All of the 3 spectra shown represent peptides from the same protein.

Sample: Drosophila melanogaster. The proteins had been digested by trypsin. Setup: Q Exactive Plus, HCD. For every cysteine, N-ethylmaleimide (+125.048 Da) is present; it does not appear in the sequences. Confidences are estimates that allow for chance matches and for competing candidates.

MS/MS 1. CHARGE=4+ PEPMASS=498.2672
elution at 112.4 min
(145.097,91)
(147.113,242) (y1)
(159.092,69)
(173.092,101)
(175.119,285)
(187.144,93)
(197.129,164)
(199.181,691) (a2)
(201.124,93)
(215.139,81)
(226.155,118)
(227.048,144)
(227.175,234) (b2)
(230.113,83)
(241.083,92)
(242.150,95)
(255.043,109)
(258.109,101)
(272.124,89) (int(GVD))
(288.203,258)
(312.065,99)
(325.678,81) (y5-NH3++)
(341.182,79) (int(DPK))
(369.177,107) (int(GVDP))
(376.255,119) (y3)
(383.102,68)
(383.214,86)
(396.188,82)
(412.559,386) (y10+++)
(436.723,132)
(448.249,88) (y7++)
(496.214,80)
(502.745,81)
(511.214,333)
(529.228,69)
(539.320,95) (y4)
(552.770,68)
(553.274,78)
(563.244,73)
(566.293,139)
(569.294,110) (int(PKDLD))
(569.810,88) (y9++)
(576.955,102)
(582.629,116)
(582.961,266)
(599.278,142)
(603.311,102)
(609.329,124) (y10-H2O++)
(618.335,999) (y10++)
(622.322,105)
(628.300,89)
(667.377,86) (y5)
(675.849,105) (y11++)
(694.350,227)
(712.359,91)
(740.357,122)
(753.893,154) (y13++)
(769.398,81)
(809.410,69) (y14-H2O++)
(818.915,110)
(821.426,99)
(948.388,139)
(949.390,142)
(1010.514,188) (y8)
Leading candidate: LLQEGVDPKDLDQYTKK, 0.99

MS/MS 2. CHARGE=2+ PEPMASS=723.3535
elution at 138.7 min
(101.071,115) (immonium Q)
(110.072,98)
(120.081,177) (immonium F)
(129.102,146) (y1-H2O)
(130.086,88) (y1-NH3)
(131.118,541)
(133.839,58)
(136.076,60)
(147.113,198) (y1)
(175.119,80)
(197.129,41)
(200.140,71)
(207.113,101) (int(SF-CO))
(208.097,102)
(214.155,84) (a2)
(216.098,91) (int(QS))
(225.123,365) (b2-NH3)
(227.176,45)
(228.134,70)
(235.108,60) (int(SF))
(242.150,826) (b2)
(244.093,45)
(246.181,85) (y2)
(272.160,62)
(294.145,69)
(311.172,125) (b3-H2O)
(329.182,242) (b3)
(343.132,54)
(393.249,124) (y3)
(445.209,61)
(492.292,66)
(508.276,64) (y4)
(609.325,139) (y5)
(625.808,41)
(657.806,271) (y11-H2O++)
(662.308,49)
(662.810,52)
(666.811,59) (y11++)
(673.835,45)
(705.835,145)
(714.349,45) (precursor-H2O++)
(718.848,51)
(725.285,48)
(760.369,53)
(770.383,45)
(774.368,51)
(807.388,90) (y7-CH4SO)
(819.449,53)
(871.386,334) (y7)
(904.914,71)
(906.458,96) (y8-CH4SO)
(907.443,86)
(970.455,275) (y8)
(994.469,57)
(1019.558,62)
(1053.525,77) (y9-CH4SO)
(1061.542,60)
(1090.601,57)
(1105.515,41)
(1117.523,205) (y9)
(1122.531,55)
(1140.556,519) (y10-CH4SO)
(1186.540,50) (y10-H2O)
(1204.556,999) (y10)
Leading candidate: IQSFVM(+15.99)DTDFVK, 0.99

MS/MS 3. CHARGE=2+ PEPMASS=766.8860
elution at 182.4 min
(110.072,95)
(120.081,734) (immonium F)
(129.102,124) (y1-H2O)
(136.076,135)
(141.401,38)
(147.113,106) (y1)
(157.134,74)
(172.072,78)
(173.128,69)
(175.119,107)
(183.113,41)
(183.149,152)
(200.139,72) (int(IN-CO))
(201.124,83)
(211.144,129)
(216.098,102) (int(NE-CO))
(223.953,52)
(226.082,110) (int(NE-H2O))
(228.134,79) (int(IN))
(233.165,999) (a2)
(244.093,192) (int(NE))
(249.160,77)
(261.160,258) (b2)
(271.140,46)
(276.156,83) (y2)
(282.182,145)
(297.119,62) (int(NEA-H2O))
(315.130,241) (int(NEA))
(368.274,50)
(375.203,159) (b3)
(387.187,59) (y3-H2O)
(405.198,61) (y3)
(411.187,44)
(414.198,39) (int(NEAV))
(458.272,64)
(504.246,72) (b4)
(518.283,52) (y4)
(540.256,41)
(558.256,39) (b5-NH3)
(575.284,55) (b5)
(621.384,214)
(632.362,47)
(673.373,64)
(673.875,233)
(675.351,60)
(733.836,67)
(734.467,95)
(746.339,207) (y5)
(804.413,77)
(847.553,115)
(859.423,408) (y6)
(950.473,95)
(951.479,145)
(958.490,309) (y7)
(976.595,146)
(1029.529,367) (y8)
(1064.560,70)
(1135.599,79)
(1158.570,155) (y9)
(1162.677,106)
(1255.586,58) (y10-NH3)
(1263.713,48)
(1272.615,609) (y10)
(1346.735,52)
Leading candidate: FINEAVLCLEEK, 0.99
Looks chimeric with: GNVTWELLPVHLR, 2+, precursor 767.43. Ions: b2 at 172.072 | y1 at 175.119 | b3 at 271.140 | y5 at 621.384 | y6 at 734.467 | y7 at 847.553 | y8 at 976.595 | y9 at 1162.677

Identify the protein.
Trifunctional enzyme subunit alpha, mitochondrial (Mtpalpha, Q9V397).

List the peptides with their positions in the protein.
IQSFVMDTDFVK (280-291), LLQEGVDPKDLDQYTKK (573-589), FINEAVLCLEEK (694-705).

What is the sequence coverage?
Of the 783 residues in the protein, the peptides cover 41, or 5%.